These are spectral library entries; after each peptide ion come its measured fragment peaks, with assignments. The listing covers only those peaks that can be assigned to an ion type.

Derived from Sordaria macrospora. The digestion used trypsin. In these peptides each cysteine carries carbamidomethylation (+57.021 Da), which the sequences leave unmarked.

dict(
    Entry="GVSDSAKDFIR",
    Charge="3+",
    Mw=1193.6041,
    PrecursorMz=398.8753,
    peakList=[(84.080, 46, "imm. K-NH3"), (86.097, 99, "imm. L/I"), (88.039, 15, "imm. D"), (129.102, 999, "a2+"), (157.097, 125, "b2+"), (159.076, 17, "SA internal"), (175.071, 62, "SD-CO internal"), (175.118, 104, "y1+"), (200.139, 310, "AK internal"), (203.066, 118, "SD internal"), (272.087, 67, "SDS-H2O internal"), (288.203, 20, "y2+"), (290.098, 57, "SDS internal"), (331.185, 10, "y5-NH3++"), (375.216, 42, "y6++"), (402.198, 16, "DSAK internal"), (435.271, 150, "y3+"), (476.248, 59, "y8++"), (510.758, 50, "b10++"), (519.763, 288, "y9++"), (550.298, 304, "y4+"), (678.391, 273, "y5+"), (749.429, 114, "y6+"), (836.463, 375, "y7+")]
)
Estimated confidence: 99%

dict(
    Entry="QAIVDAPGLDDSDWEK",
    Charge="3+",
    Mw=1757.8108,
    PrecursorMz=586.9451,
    peakList=[(127.086, 54, "PG-CO internal"), (129.103, 166, "y1-H2O+"), (130.087, 124, "y1-NH3+"), (147.113, 268, "y1+"), (155.082, 347, "PG internal"), (159.091, 239, "imm. W"), (182.092, 96, "b2-H2O+"), (200.103, 201, "b2+"), (231.062, 57, "DD internal"), (258.146, 150, "y2-H2O+"), (268.166, 130, "PGL internal"), (276.157, 150, "y2+"), (286.139, 58, "VDA internal"), (295.178, 49, "b3-H2O+"), (296.160, 105, "b3-NH3+"), (313.187, 212, "b3+"), (328.186, 60, "IVD internal"), (383.194, 242, "VDAP internal"), (394.248, 52, "b4-H2O+"), (395.229, 53, "b4-NH3+"), (433.120, 46, "DDSD internal"), (462.234, 396, "y3+"), (509.272, 302, "b5-H2O+"), (527.283, 148, "b5+"), (570.321, 58, "a6+"), (577.261, 65, "y4+"), (580.307, 200, "b6-H2O+"), (598.318, 328, "b6+"), (664.294, 453, "y5+"), (734.389, 96, "b8-H2O+"), (752.392, 173, "b8+"), (779.322, 396, "y6+"), (894.342, 999, "y7+"), (1007.433, 65, "y8+"), (1064.456, 582, "y9+")]
)
Estimated confidence: 99%

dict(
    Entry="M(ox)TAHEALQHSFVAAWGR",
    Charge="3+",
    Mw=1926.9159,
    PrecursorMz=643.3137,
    peakList=[(159.091, 26, "imm. W"), (175.119, 71, "y1+"), (207.112, 28, "SF-CO internal"), (209.103, 39, "AH internal"), (221.097, 37, "a2+"), (225.098, 42, "HS internal"), (235.107, 31, "SF internal"), (249.091, 182, "b2+"), (267.108, 36, "HE internal"), (320.130, 29, "b3+"), (338.146, 36, "AHE internal"), (401.191, 32, "y3-NH3+"), (418.220, 55, "y3+"), (429.189, 28, "a4+"), (457.187, 64, "b4+"), (489.257, 213, "y4+"), (506.757, 83, "y9-H2O++"), (515.760, 103, "y9++"), (518.233, 86, "b9++"), (552.748, 138, "b10-H2O++"), (560.293, 512, "y5+"), (586.225, 87, "b5+"), (621.979, 120, "precursor-CH4SO+++"), (626.281, 82, "b11-H2O++"), (637.309, 69, "precursor-H2O+++"), (657.269, 172, "b6+"), (659.362, 424, "y6+"), (671.845, 31, "y12++"), (684.821, 38, "b12++"), (706.348, 50, "b7-CH4SO+"), (727.363, 83, "y13-H2O++"), (736.370, 120, "y13++"), (770.349, 205, "b7+"), (795.901, 51, "y14-H2O++"), (804.911, 185, "y14++"), (806.429, 820, "y7+"), (840.420, 111, "y15++"), (875.444, 49, "y8-H2O+"), (880.390, 33, "b8-H2O+"), (893.466, 999, "y8+"), (898.409, 400, "b8+"), (1012.517, 32, "y9-H2O+"), (1030.520, 321, "y9+"), (1122.499, 237, "b10+"), (1158.581, 76, "y10+"), (1271.651, 41, "y11+"), (1342.692, 40, "y12+")]
)
Estimated confidence: 99%

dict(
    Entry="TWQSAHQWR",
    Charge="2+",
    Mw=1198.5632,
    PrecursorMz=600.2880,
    peakList=[(84.045, 94, "imm. Q-NH3"), (101.071, 204, "imm. Q"), (110.072, 32, "imm. H"), (159.092, 108, "imm. W"), (175.119, 82, "y1+"), (260.139, 725, "a2+"), (288.134, 376, "b2+"), (315.143, 34, "WQ internal"), (361.197, 136, "y2+"), (416.194, 41, "b3+"), (448.211, 69, "y7-NH3++"), (456.721, 26, "y7++"), (489.257, 164, "y3+"), (541.253, 36, "y8-NH3++"), (549.763, 80, "y8++"), (626.316, 236, "y4+"), (697.350, 246, "y5+"), (767.356, 48, "y6-NH3+"), (784.384, 799, "y6+"), (894.427, 318, "y7-H2O+"), (912.441, 999, "y7+")]
)
Estimated confidence: 99%